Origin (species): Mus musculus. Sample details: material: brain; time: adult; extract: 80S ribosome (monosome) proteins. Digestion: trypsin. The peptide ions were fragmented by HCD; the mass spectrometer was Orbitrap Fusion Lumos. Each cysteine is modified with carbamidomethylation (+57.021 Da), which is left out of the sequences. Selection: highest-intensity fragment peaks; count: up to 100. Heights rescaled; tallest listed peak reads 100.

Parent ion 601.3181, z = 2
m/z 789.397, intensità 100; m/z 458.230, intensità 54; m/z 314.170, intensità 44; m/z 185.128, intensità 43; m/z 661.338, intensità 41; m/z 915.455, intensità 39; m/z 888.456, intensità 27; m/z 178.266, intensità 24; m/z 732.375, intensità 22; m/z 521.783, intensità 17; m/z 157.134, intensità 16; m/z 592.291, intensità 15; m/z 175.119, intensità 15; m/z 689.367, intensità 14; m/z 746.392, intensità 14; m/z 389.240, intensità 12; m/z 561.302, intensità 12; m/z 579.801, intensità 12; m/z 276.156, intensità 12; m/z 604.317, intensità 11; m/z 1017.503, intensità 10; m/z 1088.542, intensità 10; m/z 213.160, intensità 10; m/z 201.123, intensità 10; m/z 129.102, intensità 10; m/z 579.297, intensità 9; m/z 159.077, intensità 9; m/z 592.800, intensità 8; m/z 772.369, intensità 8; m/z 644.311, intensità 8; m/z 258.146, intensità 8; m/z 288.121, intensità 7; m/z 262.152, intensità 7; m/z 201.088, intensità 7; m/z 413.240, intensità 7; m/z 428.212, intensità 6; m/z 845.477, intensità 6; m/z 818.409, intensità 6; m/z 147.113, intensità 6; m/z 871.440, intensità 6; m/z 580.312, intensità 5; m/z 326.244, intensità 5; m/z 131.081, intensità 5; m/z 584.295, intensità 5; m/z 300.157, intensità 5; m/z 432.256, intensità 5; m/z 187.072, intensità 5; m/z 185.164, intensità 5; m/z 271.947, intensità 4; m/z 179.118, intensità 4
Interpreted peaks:
- 175.119: y1 +R
- 262.152: y2 +S
- 604.317: y5 +GNK(carb)
- 661.338: y6 +G
- 732.375: y7 +A
- 789.397: y8 +G
- 1017.503: y10 +EV
- 1088.542: y11 +A
- 185.128: b2 +IA
- 314.170: b3 +E
- 413.240: b4 +V
- 644.311: y6-NH3
- 772.369: y8-NH3
- 871.440: y9-NH3
- 580.312: b7-H2O
- 157.134: a2
- 592.800: precursor-NH3 2+
- 201.088: int AE
- 300.157: int AEV
ID: IAEVGAGGNK(carb)SR
Posterior probability: 0.85
Molecular formula: C48H84N18O18
Calculated monoisotopic mass: 1200.6211 Da
Precursor mass error: +0.5 ppm
Matched intensity: 50%
Backbone bonds with an ion: 9 of 11
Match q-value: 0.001
Protein match: Transcriptional activator protein Pur-alpha (Pura, P42669)
Residues: 87-98
Organism: Mus musculus
Observed mass: 1200.622 Da
Residues whose order the peaks leave open: G8-K10